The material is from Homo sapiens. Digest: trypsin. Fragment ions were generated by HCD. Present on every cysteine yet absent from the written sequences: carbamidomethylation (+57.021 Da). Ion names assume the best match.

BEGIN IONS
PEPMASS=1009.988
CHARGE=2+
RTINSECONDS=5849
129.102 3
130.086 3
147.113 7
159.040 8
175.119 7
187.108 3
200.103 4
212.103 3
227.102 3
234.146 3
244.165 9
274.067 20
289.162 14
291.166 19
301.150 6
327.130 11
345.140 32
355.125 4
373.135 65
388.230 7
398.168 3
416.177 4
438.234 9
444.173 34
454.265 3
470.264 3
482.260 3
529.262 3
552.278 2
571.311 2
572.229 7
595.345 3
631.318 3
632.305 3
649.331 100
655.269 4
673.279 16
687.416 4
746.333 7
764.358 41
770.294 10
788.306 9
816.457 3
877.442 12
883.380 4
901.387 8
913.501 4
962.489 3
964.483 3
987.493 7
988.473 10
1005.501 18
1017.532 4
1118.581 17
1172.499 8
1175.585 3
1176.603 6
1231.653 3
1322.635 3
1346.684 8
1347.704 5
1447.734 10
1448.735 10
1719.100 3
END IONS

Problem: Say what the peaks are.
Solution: y6 (649.331), b3 (373.135), y7 (764.358), b4 (444.173), a3 (345.140), b2 (274.067), y3 (291.166), y9 (1005.501), y10 (1118.581), b6 (673.279), y8 (877.442), internal DPN (327.130), y13 M+1 (1448.735), y9-NH3 (988.473), b7-H2O (770.294), y13 (1447.734), b7 (788.306), y4 (438.234), b8 (901.387), b1 (159.040), y12 (1346.684), y1 (147.113), y9-H2O (987.493), b5 (572.229), internal AQT (301.150), b8-H2O (883.380), b6-H2O (655.269), internal AQ (200.103), a4 (416.177), b3-H2O (355.125), y1-NH3 (130.086), y6-NH3 (632.305), internal DLLQ (470.264), y6-H2O (631.318), y1-H2O (129.102), internal PN (212.103), y2 (234.146), y5 (552.278)

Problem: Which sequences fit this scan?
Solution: (carb)-DDVAQTDLLQIDPNFGSK
Match probability: 99%

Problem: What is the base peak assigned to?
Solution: m/z 649.331 is identified as y6, representing the last 6 residues (PNFGSK), charge 1+.

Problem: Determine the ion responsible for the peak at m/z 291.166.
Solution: m/z 291.166: y3, the last 3 residues (GSK), charge 1+.